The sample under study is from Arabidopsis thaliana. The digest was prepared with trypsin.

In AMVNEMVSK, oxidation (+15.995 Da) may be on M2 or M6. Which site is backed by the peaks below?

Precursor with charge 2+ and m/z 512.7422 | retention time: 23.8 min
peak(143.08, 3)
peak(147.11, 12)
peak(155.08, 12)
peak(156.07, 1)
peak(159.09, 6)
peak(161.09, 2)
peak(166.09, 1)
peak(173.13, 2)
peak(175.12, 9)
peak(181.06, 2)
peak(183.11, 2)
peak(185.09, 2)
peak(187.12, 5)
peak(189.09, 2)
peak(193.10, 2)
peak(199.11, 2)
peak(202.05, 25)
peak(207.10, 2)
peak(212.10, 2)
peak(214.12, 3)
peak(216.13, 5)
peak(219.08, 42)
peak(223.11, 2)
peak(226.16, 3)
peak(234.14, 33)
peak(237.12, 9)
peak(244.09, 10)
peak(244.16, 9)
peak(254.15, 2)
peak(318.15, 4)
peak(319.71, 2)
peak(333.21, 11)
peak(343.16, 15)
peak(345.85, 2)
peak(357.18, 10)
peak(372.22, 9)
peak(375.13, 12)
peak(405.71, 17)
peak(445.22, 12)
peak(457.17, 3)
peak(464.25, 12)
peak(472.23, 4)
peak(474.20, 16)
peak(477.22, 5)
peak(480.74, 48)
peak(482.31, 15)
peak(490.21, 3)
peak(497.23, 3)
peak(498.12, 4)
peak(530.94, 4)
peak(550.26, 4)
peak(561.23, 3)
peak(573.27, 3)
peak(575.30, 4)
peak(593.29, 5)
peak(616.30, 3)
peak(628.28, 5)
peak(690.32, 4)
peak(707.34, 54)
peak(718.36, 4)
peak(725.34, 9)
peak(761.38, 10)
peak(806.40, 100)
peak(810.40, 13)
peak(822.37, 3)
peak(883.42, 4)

Compatible with b2 at 219.08, y6 at 707.34 and y7 at 806.40: M2. Not compatible: M6. The site is M2, and the peptide is written AM(ox)VNEMVSK.

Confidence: 99%
Peak identities: y1 at 147.11; y2 at 234.14; y3 at 333.21; y4 at 464.25; y5 at 593.29; y6 at 707.34; y7 at 806.40; y8^2+ at 477.22; b2 at 219.08; b3 at 318.15; b5 at 561.23; y2-H2O at 216.13; y8-CH4SO^2+ at 445.22; b2-CH4SO at 155.08; b3-CH4SO at 254.15; b5-CH4SO at 497.23; b6-CH4SO at 628.28; precursor-CH4SO^2+ at 480.74; VN internal at 214.12; NE internal at 244.09; VNE internal at 343.16; NEM internal at 375.13; VNEM internal at 474.20